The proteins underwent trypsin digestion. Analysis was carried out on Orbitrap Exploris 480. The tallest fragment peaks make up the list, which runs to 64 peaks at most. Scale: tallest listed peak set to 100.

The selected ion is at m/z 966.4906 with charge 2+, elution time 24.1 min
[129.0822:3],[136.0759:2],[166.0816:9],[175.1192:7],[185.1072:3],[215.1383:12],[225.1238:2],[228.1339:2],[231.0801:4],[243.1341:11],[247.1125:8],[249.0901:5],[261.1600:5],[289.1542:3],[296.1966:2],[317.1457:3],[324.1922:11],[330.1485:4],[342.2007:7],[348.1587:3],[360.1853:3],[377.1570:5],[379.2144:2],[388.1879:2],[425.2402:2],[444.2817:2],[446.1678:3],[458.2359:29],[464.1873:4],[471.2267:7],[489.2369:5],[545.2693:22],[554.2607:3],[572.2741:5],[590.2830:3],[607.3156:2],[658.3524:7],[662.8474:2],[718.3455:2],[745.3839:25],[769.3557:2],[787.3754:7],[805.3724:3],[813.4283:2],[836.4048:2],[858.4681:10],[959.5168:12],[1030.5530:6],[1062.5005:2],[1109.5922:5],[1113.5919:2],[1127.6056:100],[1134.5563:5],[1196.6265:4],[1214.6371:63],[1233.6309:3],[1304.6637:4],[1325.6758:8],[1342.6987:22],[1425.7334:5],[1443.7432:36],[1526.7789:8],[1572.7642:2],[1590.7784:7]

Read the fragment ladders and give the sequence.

The precursor m/z of 966.4906 at charge 2+ translates to a neutral mass of 1930.967 Da.

y fragments, read from the C-terminus, starting with one water and one proton (19.018):
y1 175.1192: +156.1014 = R
y? 458.2359: +283.1167 = perhaps P + W (order unknown)
y? 545.2693: +87.0334 = S
y? 658.3524: +113.0831 = L/I
y? 745.3839: +87.0315 = S
y? 858.4681: +113.0842 = L/I
y? 959.5168: +101.0487 = T
y? 1030.5530: +71.0362 = A
y? 1127.6056: +97.0526 = P
y? 1214.6371: +87.0315 = S
y? 1342.6987: +128.0616 = Q
y? 1443.7432: +101.0445 = T
y? 1590.7784: +147.0352 = M(+15.99)
From the last y ion up to MH+: 341.20 = a stretch that the mass alone does not identify

The b-ion series, read from the N-terminus, with a start of 1.007 (one proton):
b2 243.1341: +242.1268 = perhaps E + L/I, or K + N (order unknown)
b3 342.2007: +99.0666 = V
b4 489.2369: +147.0362 = M(+15.99)
b5 590.2830: +101.0461 = T
b6 718.3455: +128.0625 = Q
b7 805.3724: +87.0269 = S

Sequence with mass gaps: <gap 242.1268>VM[+15.9949]TQSPATLSLS<gap 283.1167>R. L is written for L/I.

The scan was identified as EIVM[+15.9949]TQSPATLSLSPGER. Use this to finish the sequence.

The gap of 242.1268 is EI, calculated 242.127.
The gap of 283.1167 is PGE, calculated 283.117.
Peptide mass: 1930.967 Da (calculated).

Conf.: confident, 99%
Fragment ions:
175.12  y1
458.24  y4
545.27  y5
658.35  y6
745.38  y7
858.47  y8
959.52  y9
1030.55  y10
1127.61  y11
1214.64  y12
1342.70  y13
1443.74  y14
1590.78  y15
243.13  b2
342.20  b3
489.24  b4
590.28  b5
718.35  b6
805.37  b7
1109.59  y11-H2O
1196.63  y12-H2O
1325.68  y13-NH3
662.85  y13-H2O++
1425.73  y14-H2O
1526.78  y15-CH4SO
1572.76  y15-H2O
225.12  b2-H2O
324.19  b3-H2O
425.24  b4-CH4SO
471.23  b4-H2O
572.27  b5-H2O
215.14  a2
231.08  internal M[+15.9949]T-H2O
247.11  internal VM[+15.9949]
249.09  internal M[+15.9949]T
317.15  internal TQS
330.15  internal VM[+15.9949]T-H2O
348.16  internal VM[+15.9949]T